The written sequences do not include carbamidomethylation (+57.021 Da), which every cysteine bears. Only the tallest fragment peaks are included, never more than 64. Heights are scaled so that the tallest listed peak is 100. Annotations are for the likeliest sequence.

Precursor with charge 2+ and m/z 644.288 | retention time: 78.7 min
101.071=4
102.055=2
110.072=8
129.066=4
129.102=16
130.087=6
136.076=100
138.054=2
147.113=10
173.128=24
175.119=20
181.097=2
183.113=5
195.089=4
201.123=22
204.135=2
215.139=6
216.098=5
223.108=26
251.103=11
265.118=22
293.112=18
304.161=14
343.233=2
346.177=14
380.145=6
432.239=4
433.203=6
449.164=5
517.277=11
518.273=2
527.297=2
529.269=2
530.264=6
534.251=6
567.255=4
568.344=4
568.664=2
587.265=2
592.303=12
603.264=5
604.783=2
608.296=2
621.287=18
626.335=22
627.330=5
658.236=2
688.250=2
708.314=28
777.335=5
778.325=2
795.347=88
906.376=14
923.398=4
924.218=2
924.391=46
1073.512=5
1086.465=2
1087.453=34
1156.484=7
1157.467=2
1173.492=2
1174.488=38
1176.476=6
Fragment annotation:
- y1+ +R, 175.12
- y2+ +E, 304.16
- y3+ +E, 433.20
- y4+ +T, 534.25
- y5+ +S, 621.29
- y6+ +S, 708.31
- y7+ +S, 795.35
- y8+ +Q[Deamidated], 924.39
- y9+ +Y, 1087.45
- y10+ +S, 1174.49
- b2+ +IS, 201.12
- y7-H2O+, 777.34
- y7-NH3+, 778.33
- y8-H2O+, 906.38
- y10-H2O+, 1156.48
- y10-NH3+, 1157.47
- b2-H2O+, 183.11
- b3-H2O+, 346.18
- a2+, 173.13
- internal SY-CO, 223.11
- internal SY, 251.10
- internal YQ[Deamidated]-CO, 265.12
- internal YQ[Deamidated], 293.11
- internal SYQ[Deamidated], 380.15
- imm. E, 102.06
- imm. Y, 136.08
Best candidate: ISYQ[Deamidated]SSSTEER 0.99
Chemical formula: C52H82N14O24; Matched intensity: 75%; Measured neutral mass: 1286.561 Da; Order not fixed by the main ion series: none

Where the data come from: The biological source of the sample is Homo sapiens. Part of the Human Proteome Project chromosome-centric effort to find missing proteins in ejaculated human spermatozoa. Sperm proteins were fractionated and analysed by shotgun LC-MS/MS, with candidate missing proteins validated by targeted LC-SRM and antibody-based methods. Sample conditions: material: ejaculated spermatozoa. Enzymatic digestion was performed using trypsin. Method used for fragmentation: HCD.